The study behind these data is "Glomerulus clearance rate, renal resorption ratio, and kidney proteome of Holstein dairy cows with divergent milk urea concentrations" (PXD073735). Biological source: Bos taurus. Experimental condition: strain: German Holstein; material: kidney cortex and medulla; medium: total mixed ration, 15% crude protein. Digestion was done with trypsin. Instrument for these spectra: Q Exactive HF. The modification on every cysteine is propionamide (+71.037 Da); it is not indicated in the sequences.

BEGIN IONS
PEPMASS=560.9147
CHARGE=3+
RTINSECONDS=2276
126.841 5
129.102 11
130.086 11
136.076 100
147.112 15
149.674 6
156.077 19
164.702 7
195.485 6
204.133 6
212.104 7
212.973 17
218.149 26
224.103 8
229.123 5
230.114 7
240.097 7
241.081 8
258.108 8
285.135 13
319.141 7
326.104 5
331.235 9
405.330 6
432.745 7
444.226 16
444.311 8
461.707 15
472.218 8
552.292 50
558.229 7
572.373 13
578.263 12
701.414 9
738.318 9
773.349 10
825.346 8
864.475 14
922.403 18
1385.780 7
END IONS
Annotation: 156.077 is y1 +H | 319.141 is y2 +Y | 224.103 is y3²⁺ +Q | 738.318 is y5 +YQ | 825.346 is y6 +S | 922.403 is y7 +P | 461.707 is y7²⁺ | 558.229 is y4-NH3 | 578.263 is b7-H2O | 212.104 is int(GPG) | 472.218 is int(PGPGY) | 136.076 is Y immonium
Match: EGTPGPGYPSYQQYH [0.90]
Mods: none
Chemical formula: C76H101N19O25
Calculated monoisotopic mass: 1679.7216 Da
Precursor error: +0.4 ppm
Species: Bos taurus
Neutral mass: 1679.722 Da